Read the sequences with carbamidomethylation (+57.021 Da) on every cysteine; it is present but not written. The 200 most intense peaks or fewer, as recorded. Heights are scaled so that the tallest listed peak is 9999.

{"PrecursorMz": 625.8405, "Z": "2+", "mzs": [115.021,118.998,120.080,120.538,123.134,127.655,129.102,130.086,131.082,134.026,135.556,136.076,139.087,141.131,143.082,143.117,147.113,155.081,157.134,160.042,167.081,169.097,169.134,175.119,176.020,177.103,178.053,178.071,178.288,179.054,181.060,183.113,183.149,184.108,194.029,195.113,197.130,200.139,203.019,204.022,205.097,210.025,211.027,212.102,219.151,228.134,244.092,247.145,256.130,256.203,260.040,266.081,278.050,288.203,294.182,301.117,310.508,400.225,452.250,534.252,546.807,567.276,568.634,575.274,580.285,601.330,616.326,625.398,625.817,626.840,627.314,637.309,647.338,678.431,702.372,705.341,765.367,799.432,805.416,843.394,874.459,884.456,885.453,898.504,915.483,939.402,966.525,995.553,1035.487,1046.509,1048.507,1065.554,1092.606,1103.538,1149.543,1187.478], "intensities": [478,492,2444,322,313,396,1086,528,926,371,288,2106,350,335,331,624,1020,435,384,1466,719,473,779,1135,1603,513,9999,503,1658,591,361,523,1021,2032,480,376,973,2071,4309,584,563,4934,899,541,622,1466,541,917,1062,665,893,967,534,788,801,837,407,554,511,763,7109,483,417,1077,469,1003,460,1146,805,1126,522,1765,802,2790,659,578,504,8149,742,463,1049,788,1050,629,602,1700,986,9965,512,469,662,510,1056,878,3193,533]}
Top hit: GTPPVPTPSEIR
P(correct): 0.99
Formula: C55H91N15O18
Calculated mass: 1249.6667 Da
Error: -0.2 ppm
Share of listed intensity explained: 30%
Bonds covered: 8 of 11
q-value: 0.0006
Protein match: Nop2 protein (Nop2, Q99KC3)
Residues: 344-355
Observed mass: 1249.666 Da
Fragment ions:
a2 131.082
y1 175.119
a3 228.134
b3 256.130
y2 288.203
int. PPV 294.182
y7^2 400.225
b5 452.250
y10^2 546.807
y5 601.330
y6 702.372
y7 799.432
y8 898.504
y9 995.553
y10 1092.606

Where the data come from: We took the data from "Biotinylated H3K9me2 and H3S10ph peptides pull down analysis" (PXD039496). Organism: Mus musculus. Mouse spermatogonial stem cells were differentiated in vitro for 48 h by co-culture with testicular somatic cells, and lysates were used for pull-down with biotinylated histone H3 peptides. Unmodified H3, H3K9me2 and H3S10ph peptide baits (three replicates each) were compared to identify modification-specific binding proteins. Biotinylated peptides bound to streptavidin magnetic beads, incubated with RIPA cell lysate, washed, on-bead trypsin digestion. Sample conditions: strain: EGFP-SSC cell line; material: spermatogonial stem cell lysate; treatment: H3S10ph peptide bait; time: 48 h differentiation co-culture; extract: biotin-streptavidin peptide pull-down, on-bead digest. Protein cleavage by trypsin. MS used: Orbitrap Fusion Lumos. Charge deconvolution was applied to those fragments whose charge was readable.